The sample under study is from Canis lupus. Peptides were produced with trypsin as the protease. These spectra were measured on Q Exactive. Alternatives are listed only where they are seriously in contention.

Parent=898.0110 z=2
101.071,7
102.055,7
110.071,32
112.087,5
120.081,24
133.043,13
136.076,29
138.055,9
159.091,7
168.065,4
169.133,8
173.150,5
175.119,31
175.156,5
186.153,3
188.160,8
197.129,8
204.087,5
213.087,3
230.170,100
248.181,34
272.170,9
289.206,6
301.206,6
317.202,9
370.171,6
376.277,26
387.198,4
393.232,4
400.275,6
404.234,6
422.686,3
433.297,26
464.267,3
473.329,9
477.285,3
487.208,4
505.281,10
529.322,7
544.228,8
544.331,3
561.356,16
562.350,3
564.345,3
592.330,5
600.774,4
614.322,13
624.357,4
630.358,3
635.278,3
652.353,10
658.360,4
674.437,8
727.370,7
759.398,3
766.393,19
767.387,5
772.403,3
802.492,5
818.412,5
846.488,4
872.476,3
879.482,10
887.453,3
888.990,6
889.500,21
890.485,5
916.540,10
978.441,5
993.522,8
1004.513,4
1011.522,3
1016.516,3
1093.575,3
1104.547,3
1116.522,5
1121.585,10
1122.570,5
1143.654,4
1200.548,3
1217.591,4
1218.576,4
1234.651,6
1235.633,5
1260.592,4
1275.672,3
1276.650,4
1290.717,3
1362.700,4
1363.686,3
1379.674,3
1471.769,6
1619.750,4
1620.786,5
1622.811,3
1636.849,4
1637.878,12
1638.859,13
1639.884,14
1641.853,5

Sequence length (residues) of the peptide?
The peptide is 12 residues long.

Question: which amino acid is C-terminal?
Lysine, i.e. K.

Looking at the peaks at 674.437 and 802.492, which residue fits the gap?
The spacing of 128.055 matches glutamine (Q), whose residue mass is 128.059.

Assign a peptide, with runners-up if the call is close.
(tmt)-SSTFNLNQLQGK(tmt) (99%)

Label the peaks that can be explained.
y1+ at 376.28, y2+ at 433.30, y3+ at 561.36, y4+ at 674.44, y5+ at 802.49, y6+ at 916.54, y8+ at 1143.65, y9+ at 1290.72, b1+ at 317.20, b2+ at 404.23, b3+ at 505.28, b4+ at 652.35, b5+ at 766.39, b6+ at 879.48, b7+ at 993.52, b8+ at 1121.59, b9+ at 1234.65, b10+ at 1362.70, y3-NH3+ at 544.33, b8-NH3+ at 1104.55, a1+ at 289.21, a3+ at 477.29, a4+ at 624.36, a8+ at 1093.58, p-H2O++ at 888.99, p-NH3++ at 889.50, immonium Q at 101.07, immonium F at 120.08, cleaved tag at 230.17